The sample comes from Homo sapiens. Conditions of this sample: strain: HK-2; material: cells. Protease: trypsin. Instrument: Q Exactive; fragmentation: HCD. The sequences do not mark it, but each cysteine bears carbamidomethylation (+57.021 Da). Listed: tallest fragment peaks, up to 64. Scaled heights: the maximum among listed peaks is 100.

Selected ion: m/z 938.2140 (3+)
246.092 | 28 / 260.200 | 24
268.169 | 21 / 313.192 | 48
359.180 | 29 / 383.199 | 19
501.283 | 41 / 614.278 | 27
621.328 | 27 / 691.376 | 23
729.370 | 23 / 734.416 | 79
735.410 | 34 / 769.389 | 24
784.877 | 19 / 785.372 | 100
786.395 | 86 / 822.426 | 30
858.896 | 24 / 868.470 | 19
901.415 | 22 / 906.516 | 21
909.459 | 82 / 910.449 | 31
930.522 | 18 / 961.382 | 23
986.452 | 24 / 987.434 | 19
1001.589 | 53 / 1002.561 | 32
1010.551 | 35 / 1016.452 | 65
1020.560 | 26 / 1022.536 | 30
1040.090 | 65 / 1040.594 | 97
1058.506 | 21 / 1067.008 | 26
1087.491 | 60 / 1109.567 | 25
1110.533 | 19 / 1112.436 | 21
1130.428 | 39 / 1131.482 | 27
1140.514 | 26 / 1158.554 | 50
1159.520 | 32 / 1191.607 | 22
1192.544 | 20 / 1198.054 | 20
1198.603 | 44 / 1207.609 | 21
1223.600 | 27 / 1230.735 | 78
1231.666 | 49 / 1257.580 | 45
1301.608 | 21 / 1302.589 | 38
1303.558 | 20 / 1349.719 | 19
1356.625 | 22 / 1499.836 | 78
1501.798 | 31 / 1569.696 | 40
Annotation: 260.200 = y2, 501.283 = b9++, 621.328 = b5, 734.416 = b6, 906.516 = y17++, 930.522 = b8, 1002.561 = y9-H2O, 1020.560 = y9, 1040.090 = y20++, 1040.594 = y20++ isotope, 1499.836 = y14
Possible sequences:
- KSEYLLPVAPSKPTAPIFLQGLSDLK	0.90
Modified residues: none
Formula: C132H214N30O37
Calculated mass: 2811.5786 Da
Precursor mass error: +14.8 ppm
Share of listed intensity explained: 22%
Cleavages seen: 7 of 25
From protein: Myosin light chain kinase, smooth muscle (MYLK, Q15746)
Location: 608-633
Measured neutral mass: 2811.620 Da